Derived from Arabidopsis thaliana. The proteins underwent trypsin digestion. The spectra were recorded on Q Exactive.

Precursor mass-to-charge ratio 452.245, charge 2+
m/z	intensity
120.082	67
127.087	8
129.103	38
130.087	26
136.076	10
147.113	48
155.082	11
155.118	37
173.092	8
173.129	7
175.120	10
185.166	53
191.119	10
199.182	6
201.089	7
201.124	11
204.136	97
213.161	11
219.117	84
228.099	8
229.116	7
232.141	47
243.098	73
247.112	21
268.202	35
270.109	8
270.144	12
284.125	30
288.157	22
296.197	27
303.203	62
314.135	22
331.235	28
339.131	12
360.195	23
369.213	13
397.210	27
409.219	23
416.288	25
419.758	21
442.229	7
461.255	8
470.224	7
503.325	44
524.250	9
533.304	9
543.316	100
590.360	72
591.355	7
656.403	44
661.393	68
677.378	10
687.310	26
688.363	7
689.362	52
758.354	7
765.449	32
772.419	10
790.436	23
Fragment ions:
- 204.136: y2
- 243.098: b2
- 590.360: y6
- 661.393: y7
- 303.203: y3
- 147.113: y1
- 503.325: y5
- 129.103: y1-18
- 130.087: y1-17
- 416.288: y4
- 790.436: y8
- 314.135: b3
- 288.157: internal SSL
- 270.144: internal SSL-18
- 772.419: y8-18
Possible sequences:
1. [Acetyl]-AEASSLVGK [confident]
Mods: acetylation on the N-terminus; Calculated mass: 902.4709 Da; Explained intensity: 39%; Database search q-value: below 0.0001; Precursor neutral mass: 902.475 Da; Residues the ladder does not order: none